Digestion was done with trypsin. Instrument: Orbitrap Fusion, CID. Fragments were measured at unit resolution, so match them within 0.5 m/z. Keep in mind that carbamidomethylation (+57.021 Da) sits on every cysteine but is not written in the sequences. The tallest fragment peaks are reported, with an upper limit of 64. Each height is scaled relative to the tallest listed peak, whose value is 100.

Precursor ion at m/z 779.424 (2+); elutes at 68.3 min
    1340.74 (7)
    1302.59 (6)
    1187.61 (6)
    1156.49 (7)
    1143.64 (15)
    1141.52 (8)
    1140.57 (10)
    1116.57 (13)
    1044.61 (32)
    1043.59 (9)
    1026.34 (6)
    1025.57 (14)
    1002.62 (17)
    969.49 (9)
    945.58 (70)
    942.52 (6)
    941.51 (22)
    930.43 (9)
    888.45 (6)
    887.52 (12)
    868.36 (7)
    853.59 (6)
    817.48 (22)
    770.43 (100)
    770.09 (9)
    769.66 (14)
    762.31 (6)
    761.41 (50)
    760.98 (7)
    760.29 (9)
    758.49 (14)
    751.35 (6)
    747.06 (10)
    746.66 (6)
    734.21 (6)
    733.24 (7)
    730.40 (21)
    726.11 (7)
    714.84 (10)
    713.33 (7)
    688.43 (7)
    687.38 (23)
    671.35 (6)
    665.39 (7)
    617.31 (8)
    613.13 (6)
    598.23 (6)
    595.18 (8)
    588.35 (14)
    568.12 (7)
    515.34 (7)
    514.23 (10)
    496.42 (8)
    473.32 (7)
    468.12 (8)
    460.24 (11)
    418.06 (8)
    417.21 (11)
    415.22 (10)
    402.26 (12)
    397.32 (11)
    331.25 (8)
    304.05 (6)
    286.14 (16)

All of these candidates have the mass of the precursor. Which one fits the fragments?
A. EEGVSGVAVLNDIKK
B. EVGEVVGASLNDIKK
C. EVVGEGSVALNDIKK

Answer: B (EVGEVVGASLNDIKK). Compare the matched b and y ions: 6 for A, 15 for B and 7 for C.

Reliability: 0.99
Fragment assignments:
m/z 286.14: b3
m/z 397.32: b4-18
m/z 415.22: b4
m/z 473.32: y9(2+)
m/z 514.23: b5
m/z 595.18: b6-18
m/z 617.31: y5
m/z 665.39: y13(2+)
m/z 714.84: y14(2+)
m/z 730.40: y6
m/z 770.43: precursor-18(2+)
m/z 817.48: y7
m/z 941.51: b10
m/z 942.52: b10 M+1
m/z 945.58: y9
m/z 1044.61: y10
m/z 1143.64: y11